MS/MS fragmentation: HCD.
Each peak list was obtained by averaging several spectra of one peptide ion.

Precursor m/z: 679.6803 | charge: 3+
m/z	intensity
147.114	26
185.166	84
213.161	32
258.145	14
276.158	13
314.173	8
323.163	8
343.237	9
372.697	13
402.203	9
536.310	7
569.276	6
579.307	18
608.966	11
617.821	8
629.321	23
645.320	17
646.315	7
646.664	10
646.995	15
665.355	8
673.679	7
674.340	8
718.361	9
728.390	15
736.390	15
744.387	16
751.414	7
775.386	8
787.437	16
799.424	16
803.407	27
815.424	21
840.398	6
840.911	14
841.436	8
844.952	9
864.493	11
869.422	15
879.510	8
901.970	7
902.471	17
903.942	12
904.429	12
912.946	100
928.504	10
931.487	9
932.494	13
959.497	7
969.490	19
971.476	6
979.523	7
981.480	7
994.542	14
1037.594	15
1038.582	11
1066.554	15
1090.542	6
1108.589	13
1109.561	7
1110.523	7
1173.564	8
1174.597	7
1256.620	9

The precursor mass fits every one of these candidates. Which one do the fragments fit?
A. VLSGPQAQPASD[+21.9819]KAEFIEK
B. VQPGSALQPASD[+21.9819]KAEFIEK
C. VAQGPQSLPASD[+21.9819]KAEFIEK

VLSGPQAQPASD[+21.9819]KAEFIEK, listed as A. The counts of b and y ions that match are 13 for A, 9 for B and 10 for C.

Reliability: 0.99
Peak identities: 912.946 [y17 2+], 185.166 [a2], 213.161 [b2], 147.114 [y1], 969.490 [y18 2+], 646.995 [y18 3+ iso1], 869.422 [y16 2+], 736.390 [y6], 258.145 [y2-H2O], 840.911 [y15 2+], 276.158 [y2], 932.494 [b10-NH3], 903.942 [y17-H2O 2+], 904.429 [y17-NH3 2+], 608.966 [y17 3+], 864.493 [y7], 646.664 [y18 3+], 1256.620 [y11], 1173.564 [b12], 665.355 [y5], 536.310 [y4], 673.679 [p-H2O 3+]